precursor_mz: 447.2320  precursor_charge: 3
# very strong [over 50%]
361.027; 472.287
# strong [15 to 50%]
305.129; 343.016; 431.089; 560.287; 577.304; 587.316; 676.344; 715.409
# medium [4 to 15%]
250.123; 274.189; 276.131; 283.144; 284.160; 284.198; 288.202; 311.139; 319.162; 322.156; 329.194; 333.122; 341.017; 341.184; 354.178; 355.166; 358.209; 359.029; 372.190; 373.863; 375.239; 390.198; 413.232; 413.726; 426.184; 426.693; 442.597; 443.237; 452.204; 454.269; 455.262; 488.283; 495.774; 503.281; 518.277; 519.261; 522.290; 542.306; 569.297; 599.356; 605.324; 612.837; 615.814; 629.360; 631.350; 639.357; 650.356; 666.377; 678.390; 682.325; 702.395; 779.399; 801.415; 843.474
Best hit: WYFQKDPTVR
Assignment confidence: very strong, 99%
Molecular formula: C64H90N16O16
Mass error: +1.6 ppm
Share of listed intensity explained: 37%
Marked peaks:
y4 472.287
y5 587.316
y6 715.409
y9(2+) 577.304
y7 843.474
a2 322.156
y8(2+) 495.774
y7-NH3(2+) 413.726
y7-H2O(2+) 413.232
y3 375.239
b6-NH3(2+) 426.184
internal FQKD 519.261
y6(2+) 358.209
y4-NH3 455.262
internal QKD 372.190
internal KDP 341.184
y5-H2O 569.297
y2 274.189

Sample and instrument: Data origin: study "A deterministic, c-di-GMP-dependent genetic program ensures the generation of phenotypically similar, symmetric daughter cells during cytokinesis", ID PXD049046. The sample was taken from Myxococcus xanthus. The proteins were cleaved with trypsin. Tandem mass spectra were obtained on Orbitrap Exploris 480 by means of HCD fragmentation.